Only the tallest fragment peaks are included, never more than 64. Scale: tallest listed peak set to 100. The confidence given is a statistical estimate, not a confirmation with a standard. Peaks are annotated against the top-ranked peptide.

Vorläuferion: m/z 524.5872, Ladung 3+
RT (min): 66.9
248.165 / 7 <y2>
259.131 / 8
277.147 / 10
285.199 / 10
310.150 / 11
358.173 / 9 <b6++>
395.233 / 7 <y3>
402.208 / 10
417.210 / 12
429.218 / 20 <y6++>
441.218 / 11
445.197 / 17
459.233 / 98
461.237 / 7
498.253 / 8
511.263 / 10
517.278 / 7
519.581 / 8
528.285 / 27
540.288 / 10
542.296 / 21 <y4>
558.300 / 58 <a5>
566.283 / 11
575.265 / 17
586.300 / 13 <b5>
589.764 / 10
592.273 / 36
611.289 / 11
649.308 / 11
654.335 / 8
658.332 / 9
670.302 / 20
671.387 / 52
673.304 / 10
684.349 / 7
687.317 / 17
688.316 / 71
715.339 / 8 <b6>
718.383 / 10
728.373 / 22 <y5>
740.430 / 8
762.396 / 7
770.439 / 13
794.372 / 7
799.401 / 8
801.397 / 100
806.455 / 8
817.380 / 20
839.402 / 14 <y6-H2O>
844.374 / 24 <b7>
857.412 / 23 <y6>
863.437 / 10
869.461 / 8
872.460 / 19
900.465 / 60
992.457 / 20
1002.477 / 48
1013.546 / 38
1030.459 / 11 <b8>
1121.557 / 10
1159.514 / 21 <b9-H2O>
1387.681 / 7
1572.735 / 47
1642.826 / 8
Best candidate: N(deam)RKDAEEWFFTK
How sure: 0.75
Other candidates: NR(cit)KDAEEWFFTK - 0.20
The fragments leave the site open.
Source protein: Keratin, type I cytoskeletal 14 (KRT14, P02533)
Location: 298-309
Taxon: Homo sapiens

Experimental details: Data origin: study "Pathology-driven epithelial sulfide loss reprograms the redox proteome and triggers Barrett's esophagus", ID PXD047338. The sample originates from Homo sapiens. The sample: material: esophageal biopsy. Proteins were proteolysed with trypsin. Spectra from timsTOF Pro 2.